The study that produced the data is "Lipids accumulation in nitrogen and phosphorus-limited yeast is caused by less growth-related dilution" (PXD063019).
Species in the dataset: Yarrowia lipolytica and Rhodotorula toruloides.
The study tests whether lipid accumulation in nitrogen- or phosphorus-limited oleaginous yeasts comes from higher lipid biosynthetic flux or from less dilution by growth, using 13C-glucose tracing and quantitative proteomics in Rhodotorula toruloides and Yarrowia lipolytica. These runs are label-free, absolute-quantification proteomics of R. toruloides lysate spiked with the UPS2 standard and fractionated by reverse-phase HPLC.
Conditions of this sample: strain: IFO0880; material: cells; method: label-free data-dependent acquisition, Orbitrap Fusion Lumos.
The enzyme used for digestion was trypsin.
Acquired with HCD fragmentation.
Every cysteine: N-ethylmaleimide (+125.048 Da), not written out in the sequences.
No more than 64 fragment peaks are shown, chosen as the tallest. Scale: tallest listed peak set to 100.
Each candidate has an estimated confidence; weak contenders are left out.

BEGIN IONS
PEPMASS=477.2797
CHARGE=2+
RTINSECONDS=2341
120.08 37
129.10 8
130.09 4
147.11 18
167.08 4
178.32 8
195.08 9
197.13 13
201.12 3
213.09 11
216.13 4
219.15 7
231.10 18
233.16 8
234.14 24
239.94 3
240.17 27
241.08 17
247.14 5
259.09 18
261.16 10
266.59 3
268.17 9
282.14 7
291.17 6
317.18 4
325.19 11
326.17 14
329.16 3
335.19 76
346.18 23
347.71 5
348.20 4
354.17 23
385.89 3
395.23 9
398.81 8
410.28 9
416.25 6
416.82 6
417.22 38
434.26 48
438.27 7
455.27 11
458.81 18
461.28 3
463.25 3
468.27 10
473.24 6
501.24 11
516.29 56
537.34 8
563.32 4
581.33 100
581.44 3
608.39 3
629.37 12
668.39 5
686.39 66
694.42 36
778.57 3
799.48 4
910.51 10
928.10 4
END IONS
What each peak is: 346.18 [y(4)], 417.22 [y(5)], 516.29 [y(6)], 629.37 [y(7)], 686.39 [y(8)], 799.48 [y(9)], 268.17 [b(3)], 325.19 [b(4)], 438.27 [b(5)], 537.34 [b(6)], 329.16 [y(4)-NH3], 240.17 [a(3)], 410.28 [a(5)], 468.27 [parent-H2O^2]
Leading candidate: AT(-18.01)IGIVAGGGR (prob. 0.90)
Modified residues: dehydration on T2; Chemical formula: C41H72N14O12; Error: -0.6 ppm; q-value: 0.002; Protein match: 60S ribosomal protein L2 (FGENESH: predicted gene_1.22, A0A061BIG9); Taxon: Rhodotorula toruloides